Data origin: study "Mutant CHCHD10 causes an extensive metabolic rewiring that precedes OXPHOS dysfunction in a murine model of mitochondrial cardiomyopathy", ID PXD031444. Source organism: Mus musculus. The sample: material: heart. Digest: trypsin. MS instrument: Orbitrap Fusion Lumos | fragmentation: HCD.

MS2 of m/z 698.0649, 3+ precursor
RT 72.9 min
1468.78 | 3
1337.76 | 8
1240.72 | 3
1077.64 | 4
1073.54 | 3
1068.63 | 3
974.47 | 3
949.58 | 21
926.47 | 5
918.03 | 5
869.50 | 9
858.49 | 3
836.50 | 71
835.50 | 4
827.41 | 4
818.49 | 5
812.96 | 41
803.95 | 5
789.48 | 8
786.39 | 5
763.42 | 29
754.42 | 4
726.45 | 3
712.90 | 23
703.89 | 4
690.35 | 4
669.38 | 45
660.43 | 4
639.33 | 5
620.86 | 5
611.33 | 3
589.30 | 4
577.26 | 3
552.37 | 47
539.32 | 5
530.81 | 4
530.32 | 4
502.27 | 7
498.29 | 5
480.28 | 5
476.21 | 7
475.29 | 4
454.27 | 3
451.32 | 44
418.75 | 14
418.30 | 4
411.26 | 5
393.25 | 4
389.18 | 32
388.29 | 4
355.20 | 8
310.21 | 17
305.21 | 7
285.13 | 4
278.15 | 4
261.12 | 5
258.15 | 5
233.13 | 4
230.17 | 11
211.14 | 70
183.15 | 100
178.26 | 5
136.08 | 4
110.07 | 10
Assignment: SGIPIVTSPYQIHFTK(tmtpro) (prob. 0.99)
PTMs: a TMTpro tag on K16
Formula: C92[13C]7H155N21[15N]2O26
Calculated mass: 2091.1689 Da
Precursor error: +1.9 ppm
From protein: Complement C3 (C3, P01027)
Position in protein: 345-360
Protein's organism: Mus musculus
Order taken from the database: S1-I3, H13-F14
Ion assignments: internal-IP-28 (183.15) | y4 (836.50) | internal-IP (211.14) | y2 (552.37) | y8^2 (669.38) | y1 (451.32) | y11^2 (812.96) | internal-PYQ (389.18) | y10^2 (763.42) | y9^2 (712.90) | y5 (949.58) | internal-PIV (310.21) | y4^2 (418.75) | H immonium (110.07) | y12^2 (869.50) | y8 (1337.76) | b4 (355.20) | internal-SPYQ (476.21) | internal-PYQI (502.27) | cleaved tag (305.21) | y13^2 (918.03) | y11-18^2 (803.95) | b3 (258.15) | internal-PY (261.12) | internal-PYQIH (639.33) | internal-PIVT (411.26) | internal-PIVTS (498.29) | y6^2 (539.32) | internal-PYQIHF (786.39) | y4-18 (818.49) | y7^2 (620.86) | y6 (1077.64) | y6-18^2 (530.32) | internal-PY-28 (233.13) | y9-18^2 (703.89) | y6-17^2 (530.81) | internal-HF (285.13) | Y immonium (136.08) | y10-18^2 (754.42) | y5^2 (475.29)